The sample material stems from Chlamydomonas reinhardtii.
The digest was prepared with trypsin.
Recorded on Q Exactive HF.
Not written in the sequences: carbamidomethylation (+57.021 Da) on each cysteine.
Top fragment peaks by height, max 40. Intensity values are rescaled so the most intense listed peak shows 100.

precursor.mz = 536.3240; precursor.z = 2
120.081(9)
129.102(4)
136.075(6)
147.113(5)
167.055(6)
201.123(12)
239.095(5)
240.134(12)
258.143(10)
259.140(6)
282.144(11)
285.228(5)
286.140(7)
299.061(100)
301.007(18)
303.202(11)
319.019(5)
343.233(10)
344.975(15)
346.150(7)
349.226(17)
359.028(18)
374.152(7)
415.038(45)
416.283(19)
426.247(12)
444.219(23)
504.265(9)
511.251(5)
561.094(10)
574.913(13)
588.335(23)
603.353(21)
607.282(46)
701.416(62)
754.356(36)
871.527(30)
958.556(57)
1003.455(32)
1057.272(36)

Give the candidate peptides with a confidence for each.
LSGLLGDIGVK
ID confidence: 99%

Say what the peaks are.
y1 (147.113); y3 (303.202); y4 (416.283); y6 (588.335); y7 (701.416); y9 (871.527); y10 (958.556); b2 (201.123); b3 (258.143); y1-H2O (129.102); b3-H2O (240.134); int(LGD) (286.140)

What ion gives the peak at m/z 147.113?
The ion y1 accounts for m/z 147.113: the last residue (K), charge 1+.

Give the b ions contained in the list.
b2 and b3.